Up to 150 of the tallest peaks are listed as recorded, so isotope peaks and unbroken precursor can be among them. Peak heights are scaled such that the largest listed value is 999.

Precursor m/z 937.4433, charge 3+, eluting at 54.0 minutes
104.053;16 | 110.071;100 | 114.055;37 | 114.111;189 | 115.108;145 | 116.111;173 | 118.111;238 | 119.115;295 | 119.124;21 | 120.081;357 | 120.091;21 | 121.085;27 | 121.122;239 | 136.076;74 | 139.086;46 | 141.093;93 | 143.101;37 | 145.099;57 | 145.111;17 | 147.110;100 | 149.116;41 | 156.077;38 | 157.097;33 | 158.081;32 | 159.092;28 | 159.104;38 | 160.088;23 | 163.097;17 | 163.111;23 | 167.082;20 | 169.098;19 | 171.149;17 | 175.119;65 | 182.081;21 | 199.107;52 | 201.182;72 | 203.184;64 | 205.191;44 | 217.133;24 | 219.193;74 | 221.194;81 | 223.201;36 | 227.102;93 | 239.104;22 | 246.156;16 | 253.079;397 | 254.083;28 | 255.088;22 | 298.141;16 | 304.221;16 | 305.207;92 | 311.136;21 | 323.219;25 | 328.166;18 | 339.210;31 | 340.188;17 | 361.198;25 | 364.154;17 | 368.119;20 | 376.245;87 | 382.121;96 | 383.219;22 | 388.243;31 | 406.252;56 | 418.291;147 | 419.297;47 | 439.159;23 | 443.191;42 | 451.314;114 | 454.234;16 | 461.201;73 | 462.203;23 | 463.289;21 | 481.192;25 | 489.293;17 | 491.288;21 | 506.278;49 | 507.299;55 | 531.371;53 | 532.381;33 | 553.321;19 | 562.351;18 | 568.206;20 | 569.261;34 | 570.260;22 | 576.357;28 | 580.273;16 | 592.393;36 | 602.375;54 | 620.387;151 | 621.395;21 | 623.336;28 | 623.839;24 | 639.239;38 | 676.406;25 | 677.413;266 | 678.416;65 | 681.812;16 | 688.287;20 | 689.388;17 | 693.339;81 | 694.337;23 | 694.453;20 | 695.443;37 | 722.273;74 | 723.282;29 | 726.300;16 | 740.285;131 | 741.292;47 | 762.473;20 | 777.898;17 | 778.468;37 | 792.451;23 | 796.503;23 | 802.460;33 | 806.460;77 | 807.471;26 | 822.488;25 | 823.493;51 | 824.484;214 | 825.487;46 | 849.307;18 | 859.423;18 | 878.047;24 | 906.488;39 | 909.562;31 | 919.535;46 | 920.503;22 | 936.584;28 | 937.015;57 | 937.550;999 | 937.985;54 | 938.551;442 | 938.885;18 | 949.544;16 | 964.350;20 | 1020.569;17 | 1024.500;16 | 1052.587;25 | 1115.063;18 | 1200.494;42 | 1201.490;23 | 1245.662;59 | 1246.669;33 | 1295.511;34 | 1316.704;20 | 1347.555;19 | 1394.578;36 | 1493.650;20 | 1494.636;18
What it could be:
#1 HDDAEATPFTDFFAPELNDPEK[+304.2054]	0.99
Chemical formula: C119[13C]7H180N29[15N]O43; Mass error: +2.0 ppm; Explained intensity: 30%; Backbone bonds with an ion: 13 of 21; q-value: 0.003; Protein: VWFA domain-containing protein (C7M84_014810, A0A3R7LXG5); Residues: 688-709; Protein's organism: Penaeus vannamei; Precursor neutral mass: 2809.308 Da
Fragment ions: {"451.314": "y1", "677.413": "y3", "339.210": "y3^2", "792.451": "y4", "906.488": "y5", "1245.662": "y8", "623.336": "y8^2", "1316.704": "y9", "368.119": "b3", "439.159": "b4", "568.206": "b5", "639.239": "b6", "740.285": "b7", "1200.494": "b11", "1347.555": "b12", "562.351": "y2-H2O", "722.273": "b7-H2O", "298.141": "internal APE", "340.188": "internal PEL", "364.154": "internal FTD", "454.234": "internal PELN", "461.201": "internal PFTD", "569.261": "internal PELND", "110.071": "imm. H", "114.111": "reporter ion", "115.108": "reporter ion", "116.111": "reporter ion", "118.111": "reporter ion", "119.115": "reporter ion", "121.122": "reporter ion", "462.203": "internal PFTD 13C", "570.260": "internal PELND 13C", "623.839": "y8^2 13C", "678.416": "y3 13C", "723.282": "b7-H2O 13C", "741.292": "b7 13C", "1201.490": "b11 13C", "1246.669": "y8 13C"}

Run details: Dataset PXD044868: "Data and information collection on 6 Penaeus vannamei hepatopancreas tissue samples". Organism of origin: Penaeus vannamei. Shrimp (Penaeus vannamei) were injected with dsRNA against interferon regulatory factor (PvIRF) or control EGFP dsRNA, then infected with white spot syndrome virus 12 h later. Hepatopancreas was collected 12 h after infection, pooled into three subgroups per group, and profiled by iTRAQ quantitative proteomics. Sample details: material: hepatopancreas; treatment: white spot syndrome virus infection; time: 12 h post infection. Peptides were produced with trypsin as the protease. The spectra were recorded on Q Exactive HF.